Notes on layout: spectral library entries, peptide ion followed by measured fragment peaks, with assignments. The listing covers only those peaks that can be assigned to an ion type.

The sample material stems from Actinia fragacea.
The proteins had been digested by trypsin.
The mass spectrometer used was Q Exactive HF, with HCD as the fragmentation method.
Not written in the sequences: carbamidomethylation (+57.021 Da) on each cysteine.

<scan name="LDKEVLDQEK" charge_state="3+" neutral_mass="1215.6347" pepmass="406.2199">
<moz>101.07 102.06 129.10 130.09 147.11 201.12 229.12 258.15 276.16 386.20 387.19 486.25 519.24 585.33 632.33 731.39 860.43</moz>
<y>12 25 100 22 42 16 8 18 17 7 11 11 28 13 15 10 11</y>
<label>"imm. Q" "imm. E" "y(1)-H2O" "y(1)-NH3" "y(1)" "a(2)" "b(2)" "y(2)-H2O" "y(2)" "y(3)-H2O" "y(3)-NH3" "b(4)" "y(4)" "b(5)" "y(5)" "y(6)" "y(7)"</label>
</scan>
Confidence: 0.99

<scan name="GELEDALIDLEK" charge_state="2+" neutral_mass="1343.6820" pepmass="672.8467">
<moz>102.05 129.10 147.11 159.08 187.07 272.16 276.15 300.15 358.16 371.23 389.24 429.20 504.26 617.35 730.43 801.47 916.49 1027.52 1045.53 1158.62</moz>
<y>19 31 33 51 85 100 18 49 25 14 31 21 61 44 39 40 90 25 61 20</y>
<label>"imm. E" "y(1)-H2O" "y(1)" "a(2)" "b(2)" "a(3)" "y(2)" "b(3)" "int(LED)" "y(3)-H2O" "y(3)" "b(4)" "y(4)" "y(5)" "y(6)" "y(7)" "y(8)" "y(9)-H2O" "y(9)" "y(10)"</label>
</scan>
Confidence: 0.99

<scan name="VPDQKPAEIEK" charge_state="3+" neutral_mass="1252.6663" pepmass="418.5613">
<moz>101.07 102.05 129.10 130.09 147.11 169.13 258.14 276.15 298.14 341.14 343.69 385.54 389.24 411.22 426.23 462.76 463.25 469.24 471.76 518.28 529.28 540.26 577.80 589.32 668.36 686.37 814.46 925.49 1057.55</moz>
<y>13 12 96 31 42 8 20 15 19 27 17 66 16 14 8 14 19 12 10 9 25 10 43 12 7 100 21 8 8</y>
<label>"imm. Q" "imm. E" "y(1)-H2O" "y(1)-NH3" "y(1)" "a(2)" "y(2)-H2O" "y(2)" "int(PAE)" "int(PDQ)" "y(6)++" "y(10)+++" "y(3)" "int(PAEI)" "int(KPAE)" "y(8)-H2O++" "y(8)-NH3++" "int(PDQK)" "y(8)++" "y(4)" "y(9)++" "int(PAEIE)" "y(10)++" "y(5)" "y(6)-H2O" "y(6)" "y(7)" "y(8)-NH3" "y(9)"</label>
</scan>
Confidence: 0.99

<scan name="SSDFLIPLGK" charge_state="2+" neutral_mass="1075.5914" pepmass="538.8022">
<moz>120.08 129.10 130.09 147.08 147.11 157.06 175.07 183.15 203.07 204.13 211.14 235.11 261.16 263.10 268.16 272.09 290.10 317.22 376.18 396.26 409.17 414.27 437.16 527.35 640.43 787.51 902.53</moz>
<y>33 21 7 24 14 14 19 14 4 25 11 14 7 12 6 21 17 8 11 6 6 100 6 22 13 8 5</y>
<label>"imm. F" "y(1)-H2O" "y(1)-NH3" "a(2)" "y(1)" "b(2)-H2O" "b(2)" "int(IP-CO)" "int(SD)" "y(2)" "int(IP)" "int(DF-CO)" "int(FL)" "int(DF)" "int(PLG)" "b(3)-H2O" "b(3)" "y(3)" "int(DFL)" "y(4)-H2O" "a(4)" "y(4)" "b(4)" "y(5)" "y(6)" "y(7)" "y(8)"</label>
</scan>
Confidence: 0.99

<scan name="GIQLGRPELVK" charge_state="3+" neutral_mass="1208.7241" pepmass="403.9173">
<moz>101.07 102.06 129.10 130.09 143.12 147.11 171.11 227.10 246.18 299.17 359.27 399.75 456.29 511.31 511.81 520.32 585.36 798.48</moz>
<y>17 3 44 28 100 38 17 3 7 6 5 10 12 11 17 12 4 7</y>
<label>"imm. Q" "imm. E" "y(1)-H2O" "y(1)-NH3" "a(2)" "y(1)" "b(2)" "int(PE)" "y(2)" "b(3)" "y(3)" "y(7)++" "y(8)++" "y(9)-H2O++" "y(9)-NH3++" "y(9)++" "y(5)" "y(7)"</label>
</scan>
Confidence: 0.99